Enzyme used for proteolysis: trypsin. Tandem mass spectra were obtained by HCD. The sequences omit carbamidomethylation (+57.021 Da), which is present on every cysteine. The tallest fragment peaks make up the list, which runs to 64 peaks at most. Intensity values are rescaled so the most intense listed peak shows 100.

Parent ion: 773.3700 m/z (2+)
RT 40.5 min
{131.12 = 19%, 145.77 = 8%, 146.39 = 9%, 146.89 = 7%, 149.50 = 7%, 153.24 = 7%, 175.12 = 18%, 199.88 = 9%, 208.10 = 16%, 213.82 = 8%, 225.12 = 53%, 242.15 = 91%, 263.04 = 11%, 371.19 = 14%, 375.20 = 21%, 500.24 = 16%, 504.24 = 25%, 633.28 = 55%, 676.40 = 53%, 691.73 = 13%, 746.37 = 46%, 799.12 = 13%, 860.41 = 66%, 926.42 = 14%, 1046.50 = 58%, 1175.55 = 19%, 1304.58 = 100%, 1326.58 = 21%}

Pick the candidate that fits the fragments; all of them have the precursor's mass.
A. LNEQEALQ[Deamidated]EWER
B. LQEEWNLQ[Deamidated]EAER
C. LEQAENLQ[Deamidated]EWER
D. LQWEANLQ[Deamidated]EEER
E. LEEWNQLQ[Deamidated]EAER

Answer: B
b and y ions with a match: 1 for A, 12 for B, 3 for C, 3 for D and 5 for E.

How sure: fairly confident, 90%
Peaks accounted for: 175.12 [y1]; 375.20 [y3]; 504.24 [y4]; 633.28 [y5]; 746.37 [y6]; 860.41 [y7]; 1046.50 [y8]; 1175.55 [y9]; 1304.58 [y10]; 242.15 [b2]; 371.19 [b3]; 500.24 [b4]; 225.12 [b2-NH3]